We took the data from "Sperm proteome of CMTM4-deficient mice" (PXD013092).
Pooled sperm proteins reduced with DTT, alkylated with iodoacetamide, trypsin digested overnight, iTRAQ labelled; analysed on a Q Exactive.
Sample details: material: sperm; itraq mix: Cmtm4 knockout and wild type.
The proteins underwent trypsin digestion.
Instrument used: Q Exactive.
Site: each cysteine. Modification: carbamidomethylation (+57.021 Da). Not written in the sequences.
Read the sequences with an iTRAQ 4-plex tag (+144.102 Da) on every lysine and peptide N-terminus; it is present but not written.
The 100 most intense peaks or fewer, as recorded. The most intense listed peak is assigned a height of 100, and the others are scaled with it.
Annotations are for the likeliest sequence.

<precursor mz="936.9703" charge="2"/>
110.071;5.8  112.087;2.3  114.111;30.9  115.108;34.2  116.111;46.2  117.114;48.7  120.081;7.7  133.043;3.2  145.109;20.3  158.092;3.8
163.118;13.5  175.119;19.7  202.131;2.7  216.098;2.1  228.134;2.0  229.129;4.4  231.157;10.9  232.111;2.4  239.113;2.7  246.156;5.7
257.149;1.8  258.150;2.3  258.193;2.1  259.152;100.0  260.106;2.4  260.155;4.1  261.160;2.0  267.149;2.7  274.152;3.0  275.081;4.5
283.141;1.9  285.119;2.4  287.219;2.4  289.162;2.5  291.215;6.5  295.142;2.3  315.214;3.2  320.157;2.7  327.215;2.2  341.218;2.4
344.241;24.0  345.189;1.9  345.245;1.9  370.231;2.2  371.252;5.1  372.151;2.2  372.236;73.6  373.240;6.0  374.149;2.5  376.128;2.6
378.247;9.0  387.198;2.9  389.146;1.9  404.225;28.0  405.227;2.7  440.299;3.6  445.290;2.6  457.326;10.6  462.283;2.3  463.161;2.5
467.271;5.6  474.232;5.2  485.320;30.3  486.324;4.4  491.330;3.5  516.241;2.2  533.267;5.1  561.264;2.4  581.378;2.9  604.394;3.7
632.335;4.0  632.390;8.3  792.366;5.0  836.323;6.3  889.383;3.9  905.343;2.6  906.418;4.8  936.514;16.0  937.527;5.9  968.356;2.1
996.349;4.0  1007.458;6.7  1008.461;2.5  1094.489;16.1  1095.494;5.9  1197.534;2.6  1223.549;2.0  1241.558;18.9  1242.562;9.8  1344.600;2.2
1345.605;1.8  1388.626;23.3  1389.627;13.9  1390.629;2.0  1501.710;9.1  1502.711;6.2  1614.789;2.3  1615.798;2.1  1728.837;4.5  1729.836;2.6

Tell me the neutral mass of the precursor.
Neutral mass: 1871.926 Da; formula: (m/z − 1.00728) × 2.

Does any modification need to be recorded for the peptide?
No, there is none to report.

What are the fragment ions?
y1 +R = 175.12, y2 +A = 246.16, y4 +GT = 404.23, y5 +E = 533.27, y6 +V = 632.34, y7 +C = 792.37, y8 +N = 906.42, y9 +T = 1007.46, y10 +S = 1094.49, y11 +F = 1241.56, y12 +F = 1388.63, y13 +I = 1501.71, y14 +I = 1614.79, b1 +N = 259.15, b2 +I = 372.24, b3 +I = 485.32, b4 +F = 632.39, y1-NH3 = 158.09, y2-NH3 = 229.13, y4-NH3 = 387.20, y5-NH3 = 516.24, y8-NH3 = 889.38, y11-H2O = 1223.55, a1 = 231.16, a2 = 344.24, a3 = 457.33, a4 = 604.39, int. TN = 216.10, int. CV-CO = 232.11, int. CV = 260.11, int. IF = 261.16, int. FF-CO = 267.15, int. NC = 275.08, int. FF = 295.14, int. NCV = 374.15, int. TNC = 376.13, int. CVE = 389.15, int. STNC = 463.16, imm R-NH3 = 112.09, imm F = 120.08, imm C(cam) = 133.04, intact tag = 145.11, tag reporter = 114.11, tag reporter = 115.11, tag reporter = 116.11, tag reporter = 117.11, b1 13C = 260.16, a2 13C = 345.25, b2 13C = 373.24, y4 13C = 405.23, b3 13C = 486.32, y9 13C = 1008.46, y10 13C = 1095.49, y11 13C = 1242.56, y12 13C = 1389.63, y12 13C2 = 1390.63, y13 13C = 1502.71, y14 13C = 1615.80

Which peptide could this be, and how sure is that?
NIIFFSTNCVEGTAR, confident